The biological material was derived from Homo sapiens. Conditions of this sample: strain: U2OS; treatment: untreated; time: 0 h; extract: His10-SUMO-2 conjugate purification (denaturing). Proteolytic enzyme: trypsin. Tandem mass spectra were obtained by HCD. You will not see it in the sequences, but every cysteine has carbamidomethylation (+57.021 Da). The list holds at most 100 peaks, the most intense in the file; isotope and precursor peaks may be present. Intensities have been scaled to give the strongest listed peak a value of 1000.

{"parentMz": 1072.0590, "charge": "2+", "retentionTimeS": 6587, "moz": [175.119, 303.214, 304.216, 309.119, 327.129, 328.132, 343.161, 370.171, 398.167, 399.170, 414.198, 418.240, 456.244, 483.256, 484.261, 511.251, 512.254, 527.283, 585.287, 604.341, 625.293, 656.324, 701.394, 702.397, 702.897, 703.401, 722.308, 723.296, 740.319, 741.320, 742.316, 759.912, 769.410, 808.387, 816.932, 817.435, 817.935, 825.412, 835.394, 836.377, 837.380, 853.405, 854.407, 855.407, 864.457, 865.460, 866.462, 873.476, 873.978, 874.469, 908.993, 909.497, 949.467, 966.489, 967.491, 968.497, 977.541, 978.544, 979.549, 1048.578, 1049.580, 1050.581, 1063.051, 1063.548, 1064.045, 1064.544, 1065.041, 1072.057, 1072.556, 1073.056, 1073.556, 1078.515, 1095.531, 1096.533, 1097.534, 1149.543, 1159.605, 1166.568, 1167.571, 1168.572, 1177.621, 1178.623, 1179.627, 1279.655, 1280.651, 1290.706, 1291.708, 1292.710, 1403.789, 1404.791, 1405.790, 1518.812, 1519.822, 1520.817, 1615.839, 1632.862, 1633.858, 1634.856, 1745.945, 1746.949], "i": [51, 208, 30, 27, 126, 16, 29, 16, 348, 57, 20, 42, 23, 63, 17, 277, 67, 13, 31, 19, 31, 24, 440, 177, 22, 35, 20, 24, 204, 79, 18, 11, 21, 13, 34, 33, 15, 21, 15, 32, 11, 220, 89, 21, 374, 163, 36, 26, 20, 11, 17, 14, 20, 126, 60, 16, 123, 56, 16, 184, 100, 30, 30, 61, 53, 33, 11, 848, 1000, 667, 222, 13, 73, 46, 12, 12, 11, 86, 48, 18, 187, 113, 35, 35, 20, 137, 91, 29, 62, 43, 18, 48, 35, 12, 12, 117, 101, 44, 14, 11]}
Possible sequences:
- [Gln->pyro-Glu]-QSQAINDLLEAIYPSVDKR (prob. 99%)
Modified residues: cyclisation to pyroglutamate on the N-terminus
Calculated mass: 2142.0957 Da
Intensity explained: 98%
Source protein: Zinc finger protein 800 (ZNF800, Q2TB10)
Protein positions: 109-127
Protein's organism: Homo sapiens
Order taken from the database: Q1-Q3, S15-V16
Peak identities:
ion	m/z
y1	175.119
y2	303.214
y2 isotope	304.216
b3-H2O	309.119
b3	327.129
b3 isotope	328.132
int. IND	343.161
a4	370.171
b4	398.167
b4 isotope	399.170
int. AIND	414.198
y3	418.240
int. INDL	456.244
a5	483.256
a5 isotope	484.261
b5	511.251
b5 isotope	512.254
int. PSVDK	527.283
y5	604.341
b6	625.293
y6	701.394
y6 isotope	702.397
y6 2nd isotope	703.401
b7-H2O	722.308
b7-NH3	723.296
b7	740.319
b7 isotope	741.320
y13++	759.912
y14++	816.932
y14++ isotope	817.435
y14++ 2nd isotope	817.935
a8	825.412
b8-H2O	835.394
b8-NH3	836.377
b8-NH3 isotope	837.380
b8	853.405
b8 isotope	854.407
b8 2nd isotope	855.407
y7	864.457
y7 isotope	865.460
y7 2nd isotope	866.462
y15++	873.476
y15++ isotope	873.978
y16++	908.993
y16++ isotope	909.497
b9-NH3	949.467
b9	966.489
b9 isotope	967.491
b9 2nd isotope	968.497
y8	977.541
y8 isotope	978.544
y8 2nd isotope	979.549
y9	1048.578
y9 isotope	1049.580
y9 2nd isotope	1050.581
prec-H2O++	1063.051
prec-NH3++	1063.548
prec-NH3++ isotope	1064.045
prec-NH3++ 2nd isotope	1064.544
prec-NH3++ 3rd isotope	1065.041
prec++	1072.057
prec++ isotope	1072.556
prec++ 2nd isotope	1073.056
prec++ 3rd isotope	1073.556
b10	1095.531
b10 isotope	1096.533
b10 2nd isotope	1097.534
b11-NH3	1149.543
y10-H2O	1159.605
b11	1166.568
b11 isotope	1167.571
b11 2nd isotope	1168.572
y10	1177.621
y10 isotope	1178.623
y10 2nd isotope	1179.627
b12	1279.655
b12 isotope	1280.651
y11	1290.706
y11 isotope	1291.708
y11 2nd isotope	1292.710
y12	1403.789
y12 isotope	1404.791
y12 2nd isotope	1405.790
y13	1518.812
y13 isotope	1519.822
y13 2nd isotope	1520.817
y14-NH3	1615.839
y14	1632.862
y14 isotope	1633.858
y14 2nd isotope	1634.856
y15	1745.945
y15 isotope	1746.949